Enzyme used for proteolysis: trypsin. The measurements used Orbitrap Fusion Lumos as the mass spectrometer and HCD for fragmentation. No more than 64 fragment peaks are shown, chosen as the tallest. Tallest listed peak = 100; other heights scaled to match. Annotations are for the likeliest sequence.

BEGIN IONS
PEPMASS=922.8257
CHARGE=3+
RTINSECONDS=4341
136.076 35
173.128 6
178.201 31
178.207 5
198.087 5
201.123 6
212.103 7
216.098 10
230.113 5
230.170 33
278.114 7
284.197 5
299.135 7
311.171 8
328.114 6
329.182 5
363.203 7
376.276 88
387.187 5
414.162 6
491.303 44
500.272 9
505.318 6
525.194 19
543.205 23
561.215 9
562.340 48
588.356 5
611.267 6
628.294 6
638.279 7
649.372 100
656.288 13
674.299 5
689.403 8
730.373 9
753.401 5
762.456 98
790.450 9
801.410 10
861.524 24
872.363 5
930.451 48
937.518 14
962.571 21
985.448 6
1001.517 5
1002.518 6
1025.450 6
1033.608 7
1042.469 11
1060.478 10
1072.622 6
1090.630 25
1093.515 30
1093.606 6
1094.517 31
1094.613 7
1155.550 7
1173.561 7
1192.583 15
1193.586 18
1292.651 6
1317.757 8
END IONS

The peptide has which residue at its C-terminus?
That is lysine (K).

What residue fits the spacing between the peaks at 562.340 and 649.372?
The observed gap, 87.032, agrees with the residue mass of serine (S), 87.032.

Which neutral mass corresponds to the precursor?
Result 2765.455 Da; calc: (m/z − 1.00728) × 3.

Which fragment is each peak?
* 376.28 = y1 +K[+229.1629]
* 491.30 = y2 +D
* 562.34 = y3 +A
* 649.37 = y4 +S
* 762.46 = y5 +I
* 861.52 = y6 +V
* 962.57 = y7 +T
* 1033.61 = y8 +A
* 1090.63 = y9 +G
* 1317.76 = y12 +GGI
* 561.22 = b5
* 674.30 = b6 +I
* 1060.48 = b10
* 1173.56 = b11 +I
* 1072.62 = y9-H2O
* 328.11 = b3-H2O
* 543.21 = b5-H2O
* 656.29 = b6-H2O
* 872.36 = b8-H2O
* 985.45 = b9-H2O
* 1042.47 = b10-H2O
* 1155.55 = b11-H2O
* 173.13 = int TV-CO
* 198.09 = int TN-H2O
* 201.12 = int TV
* 212.10 = int GAT-H2O
* 216.10 = int TN
* 230.11 = int GAT
* 278.11 = int YGG
* 284.20 = int LGI
* 311.17 = int NTI-H2O
* 329.18 = int NTI
* 387.19 = int TDLG
* 136.08 = Y immonium
* 230.17 = cleaved tag

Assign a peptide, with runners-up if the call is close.
* EDTNTITDLGILYGGIGATVISADK[+229.1629] (99%)

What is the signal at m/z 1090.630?
m/z 1090.630 is due to y9, that is, the last 9 residues (GATVISADK), charge 1+.

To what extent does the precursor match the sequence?
By calculation the m/z is 922.8252, which means an error of +0.5 ppm.

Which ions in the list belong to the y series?
y1, y2, y3, y4, y5, y6, y7, y8, y9 and y12.